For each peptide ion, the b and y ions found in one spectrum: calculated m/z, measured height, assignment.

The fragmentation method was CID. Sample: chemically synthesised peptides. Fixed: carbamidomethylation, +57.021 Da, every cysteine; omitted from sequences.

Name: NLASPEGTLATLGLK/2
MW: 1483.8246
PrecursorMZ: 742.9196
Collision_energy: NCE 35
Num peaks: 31
228.134 92 b2
260.197 6 y2
299.171 148 b3
317.218 28 y3
358.239 12 y7^2
386.203 224 b4
430.302 20 y4
437.274 4 y9^2
483.256 14 b5
531.350 47 y5
550.322 71 y11^2
593.838 147 y12^2
602.387 62 y6
612.299 36 b6
629.356 86 y13^2
669.320 24 b7
685.898 40 y14^2
715.471 156 y7
770.368 24 b8
816.519 18 y8
873.540 48 y9
883.452 19 b9
954.489 26 b10
1002.583 23 y10
1055.537 13 b11
1099.636 999 y11
1168.621 37 b12
1186.668 472 y12
1225.642 15 b13
1257.705 273 y13
1338.726 26 b14

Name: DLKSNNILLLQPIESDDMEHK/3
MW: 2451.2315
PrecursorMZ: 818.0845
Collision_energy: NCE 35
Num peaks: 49
284.172 15 y2
330.145 6 y5^2
357.213 22 b3
387.658 3 y6^2
393.211 36 b7^2
413.214 10 y3
431.174 4 y7^2
444.245 16 b4
449.753 87 b8^2
495.695 17 y8^2
506.295 180 b9^2
544.255 71 y4
552.237 15 y9^2
558.288 31 b5
562.837 127 b10^2
600.764 387 y10^2
626.867 38 b11^2
659.282 63 y5
664.793 33 y11^2
672.331 57 b6
675.393 23 b12^2
721.335 70 y12^2
731.935 18 b13^2
774.309 96 y6
777.877 60 y13^2
785.415 191 b7
796.456 93 b14^2
861.341 131 y7
890.961 25 y15^2
897.486 40 b16^2
898.499 256 b8
954.999 18 b17^2
990.383 193 y8
1005.004 26 y17^2
1011.583 365 b9
1085.041 32 b19^2
1103.467 70 y9
1112.568 23 y19^2
1124.667 193 b10
1200.520 999 y10
1252.726 267 b11
1328.579 55 y11
1349.779 4 b12
1441.663 28 y12
1462.863 8 b13
1554.747 7 y13
1591.905 2 b14
1667.831 1 y14
1908.991 2 b17

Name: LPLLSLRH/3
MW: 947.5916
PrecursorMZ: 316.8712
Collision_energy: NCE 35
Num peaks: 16
156.077 27 y1
211.144 40 b2
213.135 1 y3^2
256.651 5 y4^2
312.178 4 y2
313.193 1 y5^2
324.228 9 b3
369.735 133 y6^2
397.268 31 b7^2
418.261 999 y7^2
425.262 7 y3
437.312 3 b4
512.294 26 y4
524.344 3 b5
625.378 16 y5
738.462 1 y6

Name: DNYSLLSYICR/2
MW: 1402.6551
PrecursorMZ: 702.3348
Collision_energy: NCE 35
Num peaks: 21
230.077 78 b2
335.150 304 y2
393.140 104 b3
406.210 2 y6^2
448.234 492 y3
480.173 93 b4
506.268 8 y8^2
587.800 129 y9^2
593.257 187 b5
611.297 658 y4
644.821 32 y10^2
698.329 110 y5
706.341 19 b6
793.373 267 b7
811.413 999 y6
924.497 253 y7
956.436 104 b8
1011.529 350 y8
1069.520 154 b9
1174.593 86 y9
1229.551 82 b10

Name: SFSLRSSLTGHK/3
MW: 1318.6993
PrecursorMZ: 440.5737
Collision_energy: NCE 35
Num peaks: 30
147.113 19 y1
171.100 10 y3^2
221.624 15 y4^2
235.108 180 b2
278.166 19 y5^2
284.172 14 y2
296.166 22 b5^2
322.140 37 b3
339.682 11 b6^2
341.193 37 y3
365.198 35 y7^2
383.198 47 b7^2
439.740 1 b8^2
442.241 11 y4
443.249 3 y8^2
490.264 37 b9^2
499.791 155 y9^2
543.307 999 y10^2
555.325 51 y5
587.304 53 b11^2
591.325 12 b5
616.841 76 y11^2
642.357 5 y6
678.357 10 b6
729.389 8 y7
765.389 15 b7
878.473 5 b8
885.490 2 y8
979.521 1 b9
1036.542 1 b10

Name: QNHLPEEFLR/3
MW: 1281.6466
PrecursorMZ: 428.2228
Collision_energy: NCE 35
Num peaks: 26
175.119 152 y1
218.139 57 y3^2
243.109 11 b2
247.130 36 b4^2
282.661 16 y4^2
288.203 225 y2
295.656 28 b5^2
360.177 141 b6^2
380.168 74 b3
395.708 999 y6^2
424.698 2 b7^2
435.271 464 y3
452.250 81 y7^2
493.252 125 b4
498.233 35 b8^2
520.780 35 y8^2
554.775 13 b9^2
564.314 385 y4
577.801 79 y9^2
590.305 6 b5
693.357 55 y5
719.347 29 b6
790.409 96 y6
848.390 6 b7
903.493 1 y7
995.458 2 b8

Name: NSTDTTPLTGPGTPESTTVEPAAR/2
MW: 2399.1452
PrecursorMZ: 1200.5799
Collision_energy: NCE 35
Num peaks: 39
414.246 216 y4
418.157 10 b4
519.205 14 b5
543.289 195 y5
620.252 67 b6
642.357 57 y6
658.328 3 y13^2
706.854 11 y14^2
735.365 16 y15^2
743.405 100 y7
785.889 26 y16^2
830.389 49 b8
842.431 7 y17^2
844.452 53 y8
931.437 242 b9
931.484 242 y9
941.481 140 y19^2
988.458 85 b10
992.005 61 y20^2
1060.527 21 y10
1085.511 9 b11
1142.532 21 b12
1157.580 999 y11
1243.580 214 b13
1258.627 75 y12
1315.649 32 y13
1412.702 550 y14
1469.675 916 b15
1469.723 916 y15
1556.708 12 b16
1570.771 327 y16
1657.755 26 b17
1683.855 26 y17
1758.803 14 b18
1780.908 834 y18
1857.871 138 b19
1881.955 33 y19
1983.003 9 y20
1986.914 248 b20

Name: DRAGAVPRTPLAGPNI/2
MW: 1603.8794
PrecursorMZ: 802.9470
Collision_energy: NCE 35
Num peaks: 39
246.145 1 y2
272.135 10 b2
343.172 16 b3
343.198 16 y3
400.194 14 b4
400.219 14 y4
412.230 2 b8^2
462.754 1 b9^2
471.231 21 b5
471.256 21 y5
511.281 3 b10^2
518.301 1 y10^2
567.823 10 b11^2
567.835 10 y11^2
570.299 43 b6
584.340 3 y6
603.341 14 b12^2
603.354 14 y12^2
631.852 21 b13^2
631.864 21 y13^2
667.352 7 b7
667.383 7 y14^2
680.378 59 b14^2
681.393 51 y7
745.434 999 y15^2
782.441 20 y8
823.453 13 b8
924.501 3 b9
938.542 3 y9
1021.554 2 b10
1035.595 121 y10
1134.638 23 b11
1134.663 23 y11
1205.675 7 b12
1205.700 7 y12
1262.696 19 b13
1262.722 19 y13
1333.759 59 y14
1359.749 1 b14

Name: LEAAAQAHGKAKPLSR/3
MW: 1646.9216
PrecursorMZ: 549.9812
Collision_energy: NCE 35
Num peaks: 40
175.119 4 y1
188.121 1 y3^2
236.648 3 y4^2
243.134 78 b2
262.151 1 y2
314.171 31 b3
336.214 8 y6^2
375.235 3 y3
385.208 19 b4
396.704 4 b8^2
400.261 7 y7^2
425.214 8 b9^2
428.772 21 y8^2
456.245 18 b5
472.288 61 y4
489.262 17 b10^2
497.301 37 y9^2
532.820 112 y10^2
584.304 8 b6
588.828 57 b12^2
596.849 59 y11^2
600.383 16 y5
632.368 211 y12^2
637.354 18 b13^2
655.341 12 b7
667.886 213 y13^2
671.420 29 y6
703.405 999 y14^2
737.412 18 b15^2
767.926 69 y15^2
792.400 12 b8
799.515 4 y7
849.421 4 b9
856.536 7 y8
977.516 2 b10
993.595 3 y9
1048.553 3 b11
1064.632 1 y10
1176.648 1 b12
1263.728 1 y12

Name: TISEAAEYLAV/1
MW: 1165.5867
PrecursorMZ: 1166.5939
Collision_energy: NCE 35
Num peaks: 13
431.214 7 b4
465.271 5 y4
502.251 9 b5
573.288 19 b6
594.313 13 y5
665.350 14 y6
702.330 69 b7
736.388 27 y7
865.394 365 b8
865.430 365 y8
952.462 13 y9
978.478 690 b9
1049.515 999 b10